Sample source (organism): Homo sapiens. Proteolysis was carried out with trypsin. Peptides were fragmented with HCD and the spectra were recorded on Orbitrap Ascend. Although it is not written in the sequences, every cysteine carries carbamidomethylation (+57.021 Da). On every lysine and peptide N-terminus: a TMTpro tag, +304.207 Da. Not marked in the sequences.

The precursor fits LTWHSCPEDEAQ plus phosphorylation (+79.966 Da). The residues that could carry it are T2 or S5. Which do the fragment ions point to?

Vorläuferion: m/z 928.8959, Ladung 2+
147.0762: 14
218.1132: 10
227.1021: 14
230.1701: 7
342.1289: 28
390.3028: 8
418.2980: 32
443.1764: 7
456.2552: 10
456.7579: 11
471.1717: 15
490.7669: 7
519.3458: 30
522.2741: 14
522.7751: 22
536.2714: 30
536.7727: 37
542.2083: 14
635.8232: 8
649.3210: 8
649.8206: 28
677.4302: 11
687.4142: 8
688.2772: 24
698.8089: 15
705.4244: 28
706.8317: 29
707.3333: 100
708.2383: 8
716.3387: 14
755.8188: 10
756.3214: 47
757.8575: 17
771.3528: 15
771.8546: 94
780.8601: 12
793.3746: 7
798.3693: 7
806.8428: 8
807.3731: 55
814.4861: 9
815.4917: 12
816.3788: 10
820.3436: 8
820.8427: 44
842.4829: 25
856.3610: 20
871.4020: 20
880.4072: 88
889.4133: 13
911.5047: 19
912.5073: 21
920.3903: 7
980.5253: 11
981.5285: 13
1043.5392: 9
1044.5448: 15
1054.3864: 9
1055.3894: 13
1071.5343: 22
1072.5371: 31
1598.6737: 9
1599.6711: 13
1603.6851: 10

b2 at 519.3458, b3 at 705.4244 and b4 at 842.4829 can be explained by S5 but not by T2. S5 carries the modification: LTWHS(ph)CPEDEAQ.

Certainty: 99%
Labelled peaks:
- 536.7727: b6-H3PO4++ isotope
- 418.2980: b1
- 519.3458: b2
- 536.2714: b6-H3PO4++
- 706.8317: b9-H3PO4++
- 705.4244: b3
- 342.1289: int. PED
- 842.4829: b4
- 688.2772: y6
- 1071.5343: b6-H3PO4
- 912.5073: b5-H3PO4 isotope
- 911.5047: b5-H3PO4
- 471.1717: int. PEDE
- 771.3528: b10-H3PO4++
- 147.0762: y1
- 542.2083: int. PEDEA
- 677.4302: a3
- 755.8188: b9++
- 218.1132: y2
- 814.4861: a4
- 1054.3864: y9-H3PO4
- 649.3210: b8-H3PO4++
- 687.4142: b3-H2O
- 390.3028: a1
- 820.3436: b10++